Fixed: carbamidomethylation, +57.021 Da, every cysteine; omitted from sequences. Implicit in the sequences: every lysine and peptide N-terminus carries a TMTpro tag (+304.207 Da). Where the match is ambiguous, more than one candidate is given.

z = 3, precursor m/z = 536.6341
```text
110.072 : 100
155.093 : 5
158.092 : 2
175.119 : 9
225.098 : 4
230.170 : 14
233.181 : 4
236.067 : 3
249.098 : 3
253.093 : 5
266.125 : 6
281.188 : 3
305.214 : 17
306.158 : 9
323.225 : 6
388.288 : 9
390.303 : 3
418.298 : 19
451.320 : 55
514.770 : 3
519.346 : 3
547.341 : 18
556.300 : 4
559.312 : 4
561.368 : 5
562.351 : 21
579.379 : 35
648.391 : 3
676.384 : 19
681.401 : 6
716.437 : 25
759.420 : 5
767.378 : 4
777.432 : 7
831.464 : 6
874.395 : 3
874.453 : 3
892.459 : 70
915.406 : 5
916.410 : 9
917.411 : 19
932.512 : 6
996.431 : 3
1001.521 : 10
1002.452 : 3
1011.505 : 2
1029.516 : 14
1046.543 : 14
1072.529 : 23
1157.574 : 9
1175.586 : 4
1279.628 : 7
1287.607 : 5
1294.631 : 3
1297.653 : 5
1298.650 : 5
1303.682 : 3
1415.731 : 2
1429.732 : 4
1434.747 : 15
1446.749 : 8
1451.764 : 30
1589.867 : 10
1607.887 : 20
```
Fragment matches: 451.320 [y1], 579.379 [y2], 716.437 [y3], 831.464 [y4], 932.512 [y5], 418.298 [b1], 547.341 [b2], 676.384 [b3], 777.432 [b4], 892.459 [b5], 1029.516 [b6], 1157.574 [b7], 561.368 [y2-18], 562.351 [y2-17], 759.420 [b4-18], 874.453 [b5-18], 1011.505 [b6-18], 390.303 [a1], 519.346 [a2], 648.391 [a3], 1001.521 [a6], 1607.887 [precursor], 225.098 [internal DH-28], 253.093 [internal DH], 266.125 [internal HQ], 110.072 [imm H], 305.214 [intact tag]
Peptide call: LEETDHQK, 0.99
Mods: only the fixed ones
Formula: C57[13C]14H116N14[15N]4O23
Explained intensity: 64%
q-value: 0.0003
Taxon: Python bivittatus
Measured neutral mass: 1606.880 Da
Order not fixed by the main ion series: none

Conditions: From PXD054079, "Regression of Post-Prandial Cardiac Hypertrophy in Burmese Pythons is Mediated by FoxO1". The sample under study is from Python bivittatus. Sample conditions: material: heart ventricle tissue; mixed: pooled feeding timepoints (TMT multiplex). Protease used: trypsin. Note that the instrument was Q Exactive HF-X. The software merged each recognised isotope cluster into one peak at charge 1.